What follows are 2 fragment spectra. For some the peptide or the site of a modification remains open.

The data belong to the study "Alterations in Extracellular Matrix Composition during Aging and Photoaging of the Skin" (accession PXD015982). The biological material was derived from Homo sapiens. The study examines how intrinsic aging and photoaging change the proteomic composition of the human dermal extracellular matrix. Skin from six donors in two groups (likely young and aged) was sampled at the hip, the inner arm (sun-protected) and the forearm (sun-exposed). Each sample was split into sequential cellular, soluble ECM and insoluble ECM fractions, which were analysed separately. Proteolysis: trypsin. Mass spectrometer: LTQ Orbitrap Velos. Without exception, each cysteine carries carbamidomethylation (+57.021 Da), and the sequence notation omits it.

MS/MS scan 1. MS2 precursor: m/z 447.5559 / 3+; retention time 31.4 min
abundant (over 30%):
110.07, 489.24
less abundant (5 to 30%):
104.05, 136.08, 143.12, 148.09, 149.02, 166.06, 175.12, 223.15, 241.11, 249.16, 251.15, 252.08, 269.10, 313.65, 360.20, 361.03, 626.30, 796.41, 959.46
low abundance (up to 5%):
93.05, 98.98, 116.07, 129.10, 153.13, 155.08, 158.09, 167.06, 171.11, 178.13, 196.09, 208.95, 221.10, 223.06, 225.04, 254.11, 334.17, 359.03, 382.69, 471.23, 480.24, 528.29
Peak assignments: 175.12 is y1; 360.20 is y3; 489.24 is y4; 626.30 is y5; 313.65 is y5^2; 796.41 is y7; 959.46 is y8; 480.24 is y8^2; 269.10 is b2; 158.09 is y1-NH3; 471.23 is y4-H2O; 241.11 is a2; 143.12 is GL-CO internal; 171.11 is GL internal; 223.15 is HL-CO internal; 251.15 is HL internal; 334.17 is LYG internal; 104.05 is M immonium; 110.07 is H immonium; 136.08 is Y immonium
Putative peptide: MHLYGLHEGQR
Match probability: 99%
Chemical formula: C58H89N19O16S
Bonds covered: 7 of 10
Species: Homo sapiens
Neutral mass: 1339.646 Da

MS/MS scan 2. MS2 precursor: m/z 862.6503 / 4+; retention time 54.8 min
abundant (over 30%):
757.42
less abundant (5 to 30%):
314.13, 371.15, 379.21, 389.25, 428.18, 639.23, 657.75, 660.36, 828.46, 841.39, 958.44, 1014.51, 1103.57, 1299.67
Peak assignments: 389.25 is y3; 660.36 is y6; 757.42 is y7; 379.21 is y7^2; 828.46 is y8; 1014.51 is y10; 639.23 is b5
Putative peptide: NHEEEMKEFSSQLAGQVNVEM[Oxidation]DAAPGVDLTR
Match probability: 40%
Competing matches: NHEEEM[Oxidation]KEFSSQLAGQVNVEMDAAPGVDLTR, 20%
Neutral mass: 3446.572 Da